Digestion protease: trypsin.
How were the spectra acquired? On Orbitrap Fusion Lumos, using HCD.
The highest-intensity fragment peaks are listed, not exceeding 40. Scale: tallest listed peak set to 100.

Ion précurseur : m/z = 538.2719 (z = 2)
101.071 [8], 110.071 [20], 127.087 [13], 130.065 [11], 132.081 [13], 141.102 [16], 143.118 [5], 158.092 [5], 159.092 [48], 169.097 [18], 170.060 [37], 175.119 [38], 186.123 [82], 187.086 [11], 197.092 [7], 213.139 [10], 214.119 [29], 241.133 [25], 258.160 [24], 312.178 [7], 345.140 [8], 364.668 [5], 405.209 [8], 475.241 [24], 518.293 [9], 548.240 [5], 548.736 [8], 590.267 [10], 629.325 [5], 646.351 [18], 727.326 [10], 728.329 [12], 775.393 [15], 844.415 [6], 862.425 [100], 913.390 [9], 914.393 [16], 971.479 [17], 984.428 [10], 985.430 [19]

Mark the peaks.
175.119 = y1 +R; 405.209 = y3 +TE; 518.293 = y4 +L; 646.351 = y5 +Q; 775.393 = y6 +E; 862.425 = y7 +S; 214.119 = b2 +NV; 158.092 = y1-NH3; 629.325 = y5-NH3; 844.415 = y7-H2O; 197.092 = b2-NH3; 186.123 = a2; 345.140 = int. SEQ; 101.071 = Q immonium

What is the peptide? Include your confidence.
NVSEQLTER
Reliability: almost certain, 99%

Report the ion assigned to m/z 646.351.
The peak at m/z 646.351 belongs to y5, i.e. the last 5 residues (QLTER), charge 1+.

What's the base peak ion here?
Peak m/z 862.425 -> y7: the last 7 residues (SEQLTER), charge 1+.

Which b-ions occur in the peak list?
b2.

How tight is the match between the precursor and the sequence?
Expected m/z 538.2726; deviation -1.2 ppm.